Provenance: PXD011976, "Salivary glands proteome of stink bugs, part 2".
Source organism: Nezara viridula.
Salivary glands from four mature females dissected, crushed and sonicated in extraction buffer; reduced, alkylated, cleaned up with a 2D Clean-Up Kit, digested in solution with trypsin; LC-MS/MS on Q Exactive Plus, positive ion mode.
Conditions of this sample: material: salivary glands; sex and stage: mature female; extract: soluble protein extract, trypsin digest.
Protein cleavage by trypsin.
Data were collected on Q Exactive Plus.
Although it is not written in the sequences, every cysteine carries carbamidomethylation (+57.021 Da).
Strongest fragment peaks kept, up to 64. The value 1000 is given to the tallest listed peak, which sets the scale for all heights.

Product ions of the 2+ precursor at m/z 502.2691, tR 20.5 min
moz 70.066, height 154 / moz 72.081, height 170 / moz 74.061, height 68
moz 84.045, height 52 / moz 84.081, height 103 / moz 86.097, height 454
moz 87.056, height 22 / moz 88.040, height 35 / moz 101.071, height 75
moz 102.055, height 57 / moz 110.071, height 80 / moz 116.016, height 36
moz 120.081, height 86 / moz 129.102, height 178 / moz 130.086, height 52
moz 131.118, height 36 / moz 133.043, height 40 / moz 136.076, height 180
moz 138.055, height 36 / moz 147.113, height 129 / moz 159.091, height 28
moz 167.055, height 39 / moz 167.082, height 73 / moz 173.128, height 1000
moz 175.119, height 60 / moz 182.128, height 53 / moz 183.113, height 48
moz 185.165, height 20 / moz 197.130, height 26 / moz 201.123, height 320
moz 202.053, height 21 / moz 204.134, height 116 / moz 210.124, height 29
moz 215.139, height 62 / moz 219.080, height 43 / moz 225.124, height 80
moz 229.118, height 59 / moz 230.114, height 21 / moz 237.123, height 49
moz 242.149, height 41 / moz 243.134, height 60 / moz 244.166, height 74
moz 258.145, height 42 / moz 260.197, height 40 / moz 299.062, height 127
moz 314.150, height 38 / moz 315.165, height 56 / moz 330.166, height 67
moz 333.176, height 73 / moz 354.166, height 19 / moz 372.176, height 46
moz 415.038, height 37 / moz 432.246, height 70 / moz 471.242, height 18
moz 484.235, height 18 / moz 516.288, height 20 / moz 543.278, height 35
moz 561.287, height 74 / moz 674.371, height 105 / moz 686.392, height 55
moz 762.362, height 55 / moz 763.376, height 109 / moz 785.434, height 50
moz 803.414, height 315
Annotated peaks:
147.113,y(1)
204.134,y(2)
333.176,y(3)
432.246,y(4)
561.287,y(5)
674.371,y(6)
803.414,y(7)
201.123,b(2)
330.166,b(3)
129.102,y(1)-H2O
130.086,y(1)-NH3
315.165,y(3)-H2O
543.278,y(5)-H2O
183.113,b(2)-H2O
74.061,a(1)
173.128,a(2)
215.139,internal EI-CO
225.124,internal EI-H2O
229.118,internal VE
243.134,internal EI
354.166,internal EIE-H2O
372.176,internal EIE
471.242,internal VEIE
72.081,imm(V)
84.045,imm(E-H2O)
84.081,imm(K-NH3)
86.097,imm(L/I)
102.055,imm(E)
First choice: TVEIEVEGK
Certainty: high, 99%
Explained intensity: 67%
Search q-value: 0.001
Source protein: DRBM domain-containing protein (NEZAVI_LOCUS9285, A0A9P0HDN6)
Residues: 225-233
Organism: Nezara viridula
Cleavage: one end was not made by the enzyme
Residues the ladder does not order: T1-V2